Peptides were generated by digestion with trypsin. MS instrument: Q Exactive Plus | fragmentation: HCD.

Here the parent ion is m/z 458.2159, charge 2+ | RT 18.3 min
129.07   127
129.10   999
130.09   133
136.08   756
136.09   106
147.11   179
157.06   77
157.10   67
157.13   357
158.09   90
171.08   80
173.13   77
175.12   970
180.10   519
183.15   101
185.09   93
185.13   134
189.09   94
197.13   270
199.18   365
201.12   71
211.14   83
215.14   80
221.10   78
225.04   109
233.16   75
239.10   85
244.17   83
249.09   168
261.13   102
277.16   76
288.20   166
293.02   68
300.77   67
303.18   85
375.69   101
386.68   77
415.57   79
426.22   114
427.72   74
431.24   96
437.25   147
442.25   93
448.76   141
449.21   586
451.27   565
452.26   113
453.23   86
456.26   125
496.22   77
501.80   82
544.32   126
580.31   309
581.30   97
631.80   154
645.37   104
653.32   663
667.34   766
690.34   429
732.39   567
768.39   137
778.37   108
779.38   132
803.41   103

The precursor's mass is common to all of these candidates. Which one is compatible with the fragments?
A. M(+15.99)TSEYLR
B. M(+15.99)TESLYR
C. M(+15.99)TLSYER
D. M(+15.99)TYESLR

Answer: A

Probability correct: 99%
Annotated peaks:
* 136.08 = imm(Y)
* 158.09 = y1-NH3
* 175.12 = y1
* 185.09 = b2-CH4SO
* 221.10 = a2
* 249.09 = b2
* 288.20 = y2
* 375.69 = y6-H2O++
* 426.22 = precursor-CH4SO++
* 449.21 = precursor-H2O++
* 451.27 = y3
* 580.31 = y4
* 667.34 = y5
* 768.39 = y6